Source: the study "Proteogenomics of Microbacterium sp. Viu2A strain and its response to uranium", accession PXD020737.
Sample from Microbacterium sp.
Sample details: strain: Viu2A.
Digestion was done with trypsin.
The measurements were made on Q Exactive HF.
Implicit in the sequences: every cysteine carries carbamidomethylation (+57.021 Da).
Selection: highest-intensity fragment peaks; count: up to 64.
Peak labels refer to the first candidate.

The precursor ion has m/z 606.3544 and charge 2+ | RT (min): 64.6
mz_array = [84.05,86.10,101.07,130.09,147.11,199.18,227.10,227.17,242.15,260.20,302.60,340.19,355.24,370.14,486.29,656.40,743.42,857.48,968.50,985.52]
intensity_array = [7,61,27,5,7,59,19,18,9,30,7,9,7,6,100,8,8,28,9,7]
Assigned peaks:
147.11: y1+
260.20: y2+
486.29: y4+
656.40: y6+
743.42: y7+
857.48: y8+
985.52: y9+
227.17: b2+
355.24: b3+
130.09: y1-NH3+
968.50: y9-NH3+
199.18: a2+
227.10: PE internal
242.15: LQ internal
340.19: IPE internal
84.05: E-H2O immonium
86.10: L/I immonium
101.07: Q immonium
Shortlist:
  LLQNSGIPEIK: 0.99
Elemental formula: C54H94N14O17
Theoretical neutral mass: 1210.6921 Da
Mass error: +1.7 ppm
Explained intensity: 97%
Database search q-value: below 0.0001
Source protein: Probable malate:quinone oxidoreductase (mqo, A0A4Y4B1B1)
Protein positions: 247-257